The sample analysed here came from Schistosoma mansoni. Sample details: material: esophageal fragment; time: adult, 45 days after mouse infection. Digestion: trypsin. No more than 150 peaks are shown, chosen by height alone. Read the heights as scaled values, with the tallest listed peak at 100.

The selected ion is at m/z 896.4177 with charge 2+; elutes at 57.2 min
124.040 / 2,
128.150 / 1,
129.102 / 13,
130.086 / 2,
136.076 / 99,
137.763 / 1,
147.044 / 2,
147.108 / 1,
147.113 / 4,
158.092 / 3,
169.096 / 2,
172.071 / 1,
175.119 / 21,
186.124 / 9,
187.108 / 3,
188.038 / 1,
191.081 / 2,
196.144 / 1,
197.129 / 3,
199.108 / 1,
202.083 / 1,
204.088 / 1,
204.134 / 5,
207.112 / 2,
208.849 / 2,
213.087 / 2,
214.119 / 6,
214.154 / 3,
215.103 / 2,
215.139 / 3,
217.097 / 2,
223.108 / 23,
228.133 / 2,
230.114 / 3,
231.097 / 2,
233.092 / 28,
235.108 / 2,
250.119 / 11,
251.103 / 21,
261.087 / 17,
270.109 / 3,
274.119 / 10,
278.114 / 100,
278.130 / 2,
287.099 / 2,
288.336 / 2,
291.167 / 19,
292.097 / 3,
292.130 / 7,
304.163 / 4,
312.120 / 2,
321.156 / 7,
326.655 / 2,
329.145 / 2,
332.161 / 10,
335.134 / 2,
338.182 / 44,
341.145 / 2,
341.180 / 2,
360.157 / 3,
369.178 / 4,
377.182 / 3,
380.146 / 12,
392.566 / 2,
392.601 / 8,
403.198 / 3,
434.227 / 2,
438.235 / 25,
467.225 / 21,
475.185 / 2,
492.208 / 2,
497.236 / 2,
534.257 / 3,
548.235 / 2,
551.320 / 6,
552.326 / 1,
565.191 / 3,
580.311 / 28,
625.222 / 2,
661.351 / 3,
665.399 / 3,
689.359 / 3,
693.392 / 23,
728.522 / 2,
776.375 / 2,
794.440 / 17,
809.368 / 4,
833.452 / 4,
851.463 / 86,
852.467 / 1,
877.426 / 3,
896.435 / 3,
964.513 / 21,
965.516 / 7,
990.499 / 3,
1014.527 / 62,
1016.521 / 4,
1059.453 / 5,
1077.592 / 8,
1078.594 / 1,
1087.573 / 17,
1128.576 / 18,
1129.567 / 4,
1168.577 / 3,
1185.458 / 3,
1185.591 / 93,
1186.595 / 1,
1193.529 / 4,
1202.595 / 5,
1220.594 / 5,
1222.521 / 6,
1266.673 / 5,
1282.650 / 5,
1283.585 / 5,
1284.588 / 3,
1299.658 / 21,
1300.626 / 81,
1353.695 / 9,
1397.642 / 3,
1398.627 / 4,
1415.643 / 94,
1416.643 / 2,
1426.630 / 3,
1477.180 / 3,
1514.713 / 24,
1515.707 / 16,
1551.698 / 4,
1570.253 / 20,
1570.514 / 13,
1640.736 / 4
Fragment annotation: 175.12 y1 | 338.18 y2 | 467.23 y3 | 580.31 y4 | 693.39 y5 | 794.44 y6 | 851.46 y7 | 1014.53 y8 | 1128.58 y9 | 1185.59 y10 | 1300.63 y11 | 1415.64 y12 | 1514.71 y13 | 278.11 b2 | 377.18 b3 | 492.21 b4 | 158.09 y1-NH3 | 321.16 y2-NH3 | 833.45 y7-H2O | 1283.59 y11-NH3 | 1397.64 y12-H2O | 1398.63 y12-NH3 | 261.09 b2-NH3 | 360.16 b3-NH3 | 475.19 b4-NH3 | 250.12 a2 | 172.07 internal-GN | 186.12 internal-NV-CO | 187.11 internal-VD-CO | 197.13 internal-TL-H2O | 214.12 internal-NV | 215.10 internal-VD | 215.14 internal-TL | 287.10 internal-DGN | 329.15 internal-NVD | 335.13 internal-GNY | 136.08 immonium Y | 852.47 y7 13C | 1186.60 y10 13C | 1284.59 y11-NH3 13C | 1416.64 y12 13C | 1515.71 y13 13C
Peptide matches: {"YNVDDGNYGTLLEYR": "99%"}
Mods: none; Chemical formula: C79H114N20O28; Theoretical neutral mass: 1790.8111 Da; Precursor mass error: +5.4 ppm; Explained intensity: 66%; Bonds covered: 13 of 14; Observed mass: 1790.821 Da; Order not fixed by the main ion series: Y1-N2